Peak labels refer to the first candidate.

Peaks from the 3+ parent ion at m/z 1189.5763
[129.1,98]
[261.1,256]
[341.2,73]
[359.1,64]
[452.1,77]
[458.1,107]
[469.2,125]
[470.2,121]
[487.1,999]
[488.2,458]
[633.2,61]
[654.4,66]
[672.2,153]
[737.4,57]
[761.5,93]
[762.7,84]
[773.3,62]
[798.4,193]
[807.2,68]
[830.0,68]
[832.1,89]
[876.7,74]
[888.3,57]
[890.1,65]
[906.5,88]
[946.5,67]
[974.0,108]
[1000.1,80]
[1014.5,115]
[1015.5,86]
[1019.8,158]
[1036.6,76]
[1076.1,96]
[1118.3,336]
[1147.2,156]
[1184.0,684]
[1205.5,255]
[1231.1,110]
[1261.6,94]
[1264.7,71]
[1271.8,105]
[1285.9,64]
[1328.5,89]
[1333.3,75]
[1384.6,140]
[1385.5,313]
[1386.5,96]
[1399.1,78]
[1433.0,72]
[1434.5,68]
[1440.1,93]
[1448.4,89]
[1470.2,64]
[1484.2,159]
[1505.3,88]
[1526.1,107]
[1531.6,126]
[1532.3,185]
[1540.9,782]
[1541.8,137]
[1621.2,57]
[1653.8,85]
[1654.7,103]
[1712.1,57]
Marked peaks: 261.1 -> y2 +NK, 487.1 -> y4 +PE, 798.4 -> y7 +PTI, 906.5 -> y16^2, 1019.8 -> y18^2 +QV, 1076.1 -> y19^2 +L, 1505.3 -> y26^2, 672.2 -> b6, 458.1 -> b8^2 +QN, 1328.5 -> b23^2, 1384.6 -> b24^2 +I, 1433.0 -> b25^2 +P, 1653.8 -> b29^2, 129.1 -> y1-H2O, 469.2 -> y4-H2O, 946.5 -> y17-H2O^2, 654.4 -> b6-H2O, 761.5 -> y13^2 or b20-H2O^3, 1531.6 -> b27-H2O^2 or b27-NH3^2, 1184.0 -> p-NH3^3
Top candidate: KSPDEDQNEDQELQVTSTVRPEEIPTIPENK via the M+1 peak (very low) / KSPDEDQNEDQ(deam)ELQVTSTVRPEEIPTIPENK (very low)

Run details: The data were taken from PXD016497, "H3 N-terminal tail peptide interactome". Sample organism: Xenopus laevis. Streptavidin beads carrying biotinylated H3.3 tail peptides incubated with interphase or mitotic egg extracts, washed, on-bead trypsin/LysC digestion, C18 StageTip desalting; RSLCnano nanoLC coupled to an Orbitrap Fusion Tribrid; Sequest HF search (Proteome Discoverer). Conditions of this sample: material: egg extract; extract: biotinylated H3.3 N-terminal tail peptide pull-down, streptavidin beads. Enzyme: trypsin. Fragmentation | HCD. Fragments were measured at unit resolution, so match them within 0.5 m/z.